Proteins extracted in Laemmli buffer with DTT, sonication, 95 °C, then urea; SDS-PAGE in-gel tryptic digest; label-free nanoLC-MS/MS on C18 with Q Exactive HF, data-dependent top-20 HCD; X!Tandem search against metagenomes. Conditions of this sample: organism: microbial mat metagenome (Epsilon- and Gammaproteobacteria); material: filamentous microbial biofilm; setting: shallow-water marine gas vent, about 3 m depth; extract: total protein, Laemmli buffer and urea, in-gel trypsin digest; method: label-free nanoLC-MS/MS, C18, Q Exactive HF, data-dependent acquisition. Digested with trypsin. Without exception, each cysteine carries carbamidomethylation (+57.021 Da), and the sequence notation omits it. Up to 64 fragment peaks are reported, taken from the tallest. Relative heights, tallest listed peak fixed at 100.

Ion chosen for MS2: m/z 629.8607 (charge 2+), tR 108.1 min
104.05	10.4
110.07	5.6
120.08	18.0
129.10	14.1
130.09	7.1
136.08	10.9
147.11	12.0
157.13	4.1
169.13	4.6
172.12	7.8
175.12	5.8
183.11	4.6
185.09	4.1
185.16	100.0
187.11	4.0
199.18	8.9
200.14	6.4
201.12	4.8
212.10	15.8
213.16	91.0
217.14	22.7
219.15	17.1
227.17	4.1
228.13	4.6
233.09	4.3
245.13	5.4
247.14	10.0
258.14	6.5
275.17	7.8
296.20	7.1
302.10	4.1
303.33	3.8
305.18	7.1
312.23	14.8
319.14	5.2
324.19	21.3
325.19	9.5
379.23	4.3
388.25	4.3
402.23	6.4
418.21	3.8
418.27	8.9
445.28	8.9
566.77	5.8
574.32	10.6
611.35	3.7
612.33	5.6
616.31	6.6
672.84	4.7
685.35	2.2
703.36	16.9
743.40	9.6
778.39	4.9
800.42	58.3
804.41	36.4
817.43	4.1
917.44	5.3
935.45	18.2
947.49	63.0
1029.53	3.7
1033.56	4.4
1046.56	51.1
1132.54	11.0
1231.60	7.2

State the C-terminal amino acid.
That is lysine (K).

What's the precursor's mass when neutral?
Using (m/z − 1.00728) × 2, the mass is 1257.707 Da.

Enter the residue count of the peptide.
12 residues in total.

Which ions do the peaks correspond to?
y1+ +K 147.11 | y3+ +GT 305.18 | y4+ +L 418.27 | y7+ +NPN 743.40 | y8+ +G 800.42 | y9+ +F 947.49 | y10+ +V 1046.56 | b2+ +VI 213.16 | b3+ +V 312.23 | y1-H2O+ 129.10 | y1-NH3+ 130.09 | y6-H2O+ 611.35 | y6-NH3+ 612.33 | y10-NH3+ 1029.53 | a2+ 185.16 | int NL-CO 200.14 | int NP 212.10 | int VF-CO 219.15 | int NL 228.13 | int VF 247.14 | int FGN 319.14 | int PNL 325.19 | int VFGN 418.21 | F immonium 120.08

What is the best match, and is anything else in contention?
VIVFGNPNLGTK [confident, 99%]

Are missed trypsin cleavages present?
None.

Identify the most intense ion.
m/z 185.16 = a2+; the first 2 residues (VI), charge 1+, minus CO.

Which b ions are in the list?
b2 and b3.

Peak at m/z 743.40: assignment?
Identity of m/z 743.40: y7+ - the last 7 residues (NPNLGTK), charge 1+.